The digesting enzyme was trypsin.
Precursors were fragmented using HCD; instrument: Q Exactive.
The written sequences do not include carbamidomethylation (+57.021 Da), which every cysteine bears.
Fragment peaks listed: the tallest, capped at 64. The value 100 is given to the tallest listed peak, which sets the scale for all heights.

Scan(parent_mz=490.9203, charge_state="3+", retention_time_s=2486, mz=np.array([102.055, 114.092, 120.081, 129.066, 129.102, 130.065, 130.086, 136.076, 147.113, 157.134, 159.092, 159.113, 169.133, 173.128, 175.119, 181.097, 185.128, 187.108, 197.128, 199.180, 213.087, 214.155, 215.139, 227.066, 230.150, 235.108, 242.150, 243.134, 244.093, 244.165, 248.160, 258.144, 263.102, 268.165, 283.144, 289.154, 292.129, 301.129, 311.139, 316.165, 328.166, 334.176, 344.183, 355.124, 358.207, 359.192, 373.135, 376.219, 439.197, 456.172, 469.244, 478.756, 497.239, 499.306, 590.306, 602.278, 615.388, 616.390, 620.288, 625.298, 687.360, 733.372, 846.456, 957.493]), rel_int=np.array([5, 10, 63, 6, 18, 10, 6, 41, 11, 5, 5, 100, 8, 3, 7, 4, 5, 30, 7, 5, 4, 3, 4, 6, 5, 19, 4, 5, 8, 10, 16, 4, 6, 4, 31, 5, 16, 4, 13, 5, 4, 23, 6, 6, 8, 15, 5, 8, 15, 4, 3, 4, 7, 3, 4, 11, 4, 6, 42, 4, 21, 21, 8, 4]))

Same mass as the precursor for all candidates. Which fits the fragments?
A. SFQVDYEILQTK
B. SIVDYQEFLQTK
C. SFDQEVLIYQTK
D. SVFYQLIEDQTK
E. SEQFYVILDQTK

Best fit: D
The counts of b and y ions that match are 4 for A, 3 for B, 4 for C, 10 for D and 3 for E.

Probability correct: 99%
Annotation:
102.055,E immonium
120.081,F immonium
129.102,y1-H2O
130.086,y1-NH3
136.076,Y immonium
147.113,y1
159.113,a2
187.108,b2
214.155,int. QL-CO
215.139,int. IE-CO
230.150,y2-H2O
242.150,int. QL
243.134,int. IE
244.093,int. DQ
248.160,y2
283.144,int. FY-CO
292.129,int. YQ
311.139,int. FY
316.165,b3-H2O
334.176,b3
355.124,int. EDQ-H2O
358.207,y3-H2O
359.192,y3-NH3
373.135,int. EDQ
376.219,y3
439.197,int. FYQ
469.244,a4
478.756,y8-H2O^2+
497.239,b4
602.278,y5-H2O
620.288,y5
625.298,b5
733.372,y6
846.456,y7
957.493,y8-NH3